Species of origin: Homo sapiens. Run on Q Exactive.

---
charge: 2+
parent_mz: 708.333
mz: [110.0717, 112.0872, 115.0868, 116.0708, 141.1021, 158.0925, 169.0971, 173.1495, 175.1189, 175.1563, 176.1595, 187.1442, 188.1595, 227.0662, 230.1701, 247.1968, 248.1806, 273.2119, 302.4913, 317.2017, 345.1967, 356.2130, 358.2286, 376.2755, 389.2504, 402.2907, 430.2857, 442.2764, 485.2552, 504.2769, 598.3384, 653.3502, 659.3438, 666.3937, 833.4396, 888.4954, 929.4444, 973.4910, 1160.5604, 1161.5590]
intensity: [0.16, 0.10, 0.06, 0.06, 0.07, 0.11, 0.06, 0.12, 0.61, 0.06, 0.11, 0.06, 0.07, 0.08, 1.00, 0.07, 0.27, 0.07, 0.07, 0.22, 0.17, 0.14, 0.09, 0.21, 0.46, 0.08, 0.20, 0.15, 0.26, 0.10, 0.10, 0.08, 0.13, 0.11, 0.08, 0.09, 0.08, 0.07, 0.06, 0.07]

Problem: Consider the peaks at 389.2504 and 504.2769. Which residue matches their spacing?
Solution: Gap of 115.0265 observed, consistent with residue mass 115.0269 for aspartate (D).

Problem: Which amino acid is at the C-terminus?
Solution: Residue: arginine (R).

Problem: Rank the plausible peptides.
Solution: (+229.16)-DGT(+79.97)ISEDTIR
Match probability: 98%

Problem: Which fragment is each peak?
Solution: 112.0872 immonium R-NH3; 158.0925 y1-NH3; 175.1189 y1; 230.1701 whole tag; 317.2017 a1; 345.1967 b1; 389.2504 y3; 485.2552 b3-H3PO4; 504.2769 y4; 598.3384 b4-H3PO4; 659.3438 p-H3PO4++; 833.4396 y7; 929.4444 b7-H3PO4; 973.4910 y9-H3PO4

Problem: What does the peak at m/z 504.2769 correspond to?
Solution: The m/z 504.2769 peak is y4, meaning the last 4 residues (DTIR), charge 1+.

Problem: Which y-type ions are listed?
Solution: y1, y3, y4 and y7.

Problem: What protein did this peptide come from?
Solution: Tumor susceptibility gene 101 protein (TSG101, Q99816), residues 218 to 227.

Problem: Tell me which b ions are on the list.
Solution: b1.